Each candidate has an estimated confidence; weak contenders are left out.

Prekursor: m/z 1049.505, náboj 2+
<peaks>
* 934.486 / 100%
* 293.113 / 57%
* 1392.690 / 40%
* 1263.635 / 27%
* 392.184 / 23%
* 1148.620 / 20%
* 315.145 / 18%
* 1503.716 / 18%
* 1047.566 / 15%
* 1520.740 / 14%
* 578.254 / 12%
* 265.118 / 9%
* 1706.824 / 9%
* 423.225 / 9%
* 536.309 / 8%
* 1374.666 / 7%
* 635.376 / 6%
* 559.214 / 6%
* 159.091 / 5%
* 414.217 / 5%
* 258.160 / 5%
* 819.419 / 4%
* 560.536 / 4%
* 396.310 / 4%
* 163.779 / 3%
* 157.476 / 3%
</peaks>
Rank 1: YEVWQEDTLPSDVLFEK
Probability: 99%
PTMs: none | From protein: Probable 2-ketogluconate reductase (yvcT, O32264) | Organism: Bacillus subtilis | Measured neutral mass: 2096.995 Da | Order not shown by the fragments: Y1-E2, P10-D12, F15-K17
Marked peaks: 423.225 = y3; 536.309 = y4; 635.376 = y5; 934.486 = y8; 1047.566 = y9; 1148.620 = y10; 1263.635 = y11; 1392.690 = y12; 1520.740 = y13; 1706.824 = y14; 293.113 = b2; 392.184 = b3; 578.254 = b4; 819.419 = y7-H2O; 1374.666 = y12-H2O; 1503.716 = y13-NH3; 265.118 = a2; 315.145 = WQ internal; 559.214 = WQED internal; 159.091 = imm(W)

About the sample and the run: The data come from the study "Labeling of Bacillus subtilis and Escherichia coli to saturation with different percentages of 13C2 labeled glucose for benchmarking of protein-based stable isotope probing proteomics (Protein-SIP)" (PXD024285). Species in the dataset: Escherichia coli and Bacillus subtilis subsp. subtilis 6051-HGW. Recorded for this sample: strain: ATCC 6051; material: cells; medium: Bacillus minimal medium with glucose; treatment: glucose-2-13C labeling; dose: 0% 13C2 glucose (natural abundance). Enzyme: trypsin. Note that the data were acquired on Q Exactive Plus with HCD fragmentation.